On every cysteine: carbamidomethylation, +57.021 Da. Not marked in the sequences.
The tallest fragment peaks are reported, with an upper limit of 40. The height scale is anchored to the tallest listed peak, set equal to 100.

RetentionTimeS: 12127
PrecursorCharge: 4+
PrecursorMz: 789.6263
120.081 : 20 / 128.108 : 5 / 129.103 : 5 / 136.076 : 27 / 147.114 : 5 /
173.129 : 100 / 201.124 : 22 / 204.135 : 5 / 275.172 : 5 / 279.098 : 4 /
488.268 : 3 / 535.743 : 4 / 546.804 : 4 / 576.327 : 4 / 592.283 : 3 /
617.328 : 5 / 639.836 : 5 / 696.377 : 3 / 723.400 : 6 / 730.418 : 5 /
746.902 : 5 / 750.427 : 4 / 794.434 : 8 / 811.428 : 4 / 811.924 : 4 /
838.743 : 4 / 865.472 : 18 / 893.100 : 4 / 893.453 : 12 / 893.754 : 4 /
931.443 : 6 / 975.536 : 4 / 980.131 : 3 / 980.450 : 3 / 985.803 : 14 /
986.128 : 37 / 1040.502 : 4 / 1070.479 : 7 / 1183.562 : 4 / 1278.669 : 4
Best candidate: SIYDYYRSGANDEETLADNIAAFSRWK 99%
Modifications: none | Formula: C140H203N37O47 | Intensity explained: 70% | Protein's organism: Homo sapiens
What each peak is:
* 173.129 = a2
* 136.076 = imm. Y
* 201.124 = b2
* 120.081 = imm. F
* 865.472 = y7
* 985.803 = y25+++
* 794.434 = y6
* 931.443 = y24+++
* 723.400 = y5
* 746.902 = y13++
* 639.836 = y11++
* 147.114 = y1
* 129.103 = y1-H2O
* 811.924 = y14++ iso1
* 279.098 = internal YD
* 893.100 = y23+++
* 1278.669 = y11
* 576.327 = y4
* 811.428 = y14++
* 546.804 = y9++
* 838.743 = y22+++
* 696.377 = y12++

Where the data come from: The sample was sourced from Homo sapiens. Experimental condition: method: Q Exactive, LC-MS/MS. Proteins were cut into peptides with trypsin. Fragmentation was done with HCD.